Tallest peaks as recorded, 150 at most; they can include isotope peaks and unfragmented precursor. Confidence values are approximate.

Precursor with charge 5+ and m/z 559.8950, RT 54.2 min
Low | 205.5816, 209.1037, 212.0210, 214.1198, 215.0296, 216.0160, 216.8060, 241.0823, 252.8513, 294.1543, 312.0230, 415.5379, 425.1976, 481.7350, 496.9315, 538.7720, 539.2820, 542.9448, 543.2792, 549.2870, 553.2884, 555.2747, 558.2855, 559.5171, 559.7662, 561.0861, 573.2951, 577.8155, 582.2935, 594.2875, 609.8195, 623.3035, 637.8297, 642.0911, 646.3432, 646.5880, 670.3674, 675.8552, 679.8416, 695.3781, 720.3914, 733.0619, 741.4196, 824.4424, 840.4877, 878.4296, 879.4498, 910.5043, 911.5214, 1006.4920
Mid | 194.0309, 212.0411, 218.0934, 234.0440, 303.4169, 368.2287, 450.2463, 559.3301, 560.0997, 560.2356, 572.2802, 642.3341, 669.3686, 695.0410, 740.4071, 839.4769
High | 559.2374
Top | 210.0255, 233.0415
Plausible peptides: {"NVEEQLHAQVAHLAHAHAVAAQSHVK": "90%"}
PTMs: none
Molecular formula: C121H191N41O36
Precursor error: +0.4 ppm
Intensity explained: 12%
Bonds covered: 8 of 25
From protein: SANT domain-containing protein (Dvir\GJ16605, A0A0Q9W733)
Species: Drosophila virilis
Fragment ions:
214.1198  b_2
669.3686  y_6
670.3674  y_6 13C
695.0410  y_20+++
695.3781  y_20+++ 13C
720.3914  y_14++
740.4071  y_7
824.4424  y_16++
839.4769  y_8
840.4877  y_8 13C
910.5043  y_9

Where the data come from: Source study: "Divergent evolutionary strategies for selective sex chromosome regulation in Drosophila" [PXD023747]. The sample was obtained from Drosophila virilis. Experimental condition: treatment: FLAG-only control pull-down; extract: anti-FLAG affinity purification, on-bead tryptic digest. Protease for the digest: trypsin. These are HCD spectra acquired on Q Exactive HF.